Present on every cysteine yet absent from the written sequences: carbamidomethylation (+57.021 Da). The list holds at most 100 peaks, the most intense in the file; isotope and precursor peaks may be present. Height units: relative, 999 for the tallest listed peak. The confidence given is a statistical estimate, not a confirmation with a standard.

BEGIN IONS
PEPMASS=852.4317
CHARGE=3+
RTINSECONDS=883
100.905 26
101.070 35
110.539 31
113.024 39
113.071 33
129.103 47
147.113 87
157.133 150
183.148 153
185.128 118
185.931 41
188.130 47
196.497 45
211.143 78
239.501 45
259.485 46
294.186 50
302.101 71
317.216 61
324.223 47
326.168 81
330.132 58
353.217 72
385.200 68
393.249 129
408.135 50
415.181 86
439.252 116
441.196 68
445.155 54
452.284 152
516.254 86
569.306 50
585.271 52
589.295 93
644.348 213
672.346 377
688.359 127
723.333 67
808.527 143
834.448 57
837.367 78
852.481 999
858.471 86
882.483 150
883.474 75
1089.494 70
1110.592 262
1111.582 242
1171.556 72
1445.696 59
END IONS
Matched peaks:
y1 +K	147.113
y3 +GL	317.216
y6 +QDQ	688.359
y8 +GI	858.471
y13	1445.696
b4	516.254
b6 +GV	672.346
b7++ +P	385.200
b8 +L	882.483
b10 +LD	1110.592
y1-H2O	129.103
y11-CH4SO	1171.556
a6	644.348
internal-LDP	326.168
internal-PLLD	439.252
internal-DPID	441.196
immonium Q	101.070
Leading candidate: RFPDGVPLLDPIDDM(ox)GIQDQGLK
P(correct): 90%
Molecular formula: C112H179N29O37S | Calculated monoisotopic mass: 2554.2737 Da | Error: -0.2 ppm | Share of listed intensity explained: 36% | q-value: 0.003 | Neutral mass: 2554.273 Da

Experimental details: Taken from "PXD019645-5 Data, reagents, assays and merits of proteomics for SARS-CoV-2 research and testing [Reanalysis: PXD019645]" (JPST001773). Proteolysis was carried out with trypsin. Analysis was carried out on Orbitrap Fusion Lumos.